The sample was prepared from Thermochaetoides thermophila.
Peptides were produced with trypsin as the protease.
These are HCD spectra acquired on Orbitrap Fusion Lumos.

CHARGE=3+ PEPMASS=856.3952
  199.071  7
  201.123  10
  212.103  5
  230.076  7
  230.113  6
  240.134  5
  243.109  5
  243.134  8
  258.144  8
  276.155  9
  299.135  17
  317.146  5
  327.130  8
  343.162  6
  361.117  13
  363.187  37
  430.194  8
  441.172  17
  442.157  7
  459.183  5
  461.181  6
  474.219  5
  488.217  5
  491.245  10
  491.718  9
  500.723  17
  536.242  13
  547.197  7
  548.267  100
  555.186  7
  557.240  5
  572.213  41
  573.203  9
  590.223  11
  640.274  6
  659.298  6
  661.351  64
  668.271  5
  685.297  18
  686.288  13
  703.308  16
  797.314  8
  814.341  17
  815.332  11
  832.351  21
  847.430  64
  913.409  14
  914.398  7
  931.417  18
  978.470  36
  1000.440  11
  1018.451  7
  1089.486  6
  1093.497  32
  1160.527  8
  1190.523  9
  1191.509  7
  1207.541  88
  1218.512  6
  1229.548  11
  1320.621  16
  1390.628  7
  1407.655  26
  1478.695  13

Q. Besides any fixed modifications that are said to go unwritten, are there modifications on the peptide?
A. None to report.

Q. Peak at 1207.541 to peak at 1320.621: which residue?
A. The gap amounts to 113.080; the matching residue is leucine or isoleucine (L/I) at residue mass 113.084.

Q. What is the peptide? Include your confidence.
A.
1. ESGANMLEVSAASINDMWLGQSEK | almost certain, 99%

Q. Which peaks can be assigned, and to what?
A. 276.155 = y2, 363.187 = y3, 491.245 = y4, 548.267 = y5, 661.351 = y6, 847.430 = y7, 978.470 = y8, 1093.497 = y9, 1207.541 = y10, 1320.621 = y11, 1407.655 = y12, 1478.695 = y13, 459.183 = b5, 590.223 = b6, 703.308 = b7, 832.351 = b8, 931.417 = b9, 1018.451 = b10, 1089.486 = b11, 1160.527 = b12, 258.144 = y2-H2O, 474.219 = y4-NH3, 1190.523 = y10-NH3, 1390.628 = y12-NH3, 199.071 = b2-H2O, 327.130 = b4-H2O, 441.172 = b5-H2O, 442.157 = b5-NH3, 572.213 = b6-H2O, 573.203 = b6-NH3, 685.297 = b7-H2O, 686.288 = b7-NH3, 814.341 = b8-H2O, 913.409 = b9-H2O, 914.398 = b9-NH3, 1000.440 = b10-H2O, 1229.548 = b13-H2O, 201.123 = internal SI, 212.103 = internal SAA-H2O, 230.076 = internal ND, 230.113 = internal SAA, 243.109 = internal GAN, 243.134 = internal LE, 317.146 = internal SAAS, 343.162 = internal IND, 361.117 = internal NDM, 430.194 = internal SIND, 488.217 = internal NMLE, 547.197 = internal NDMW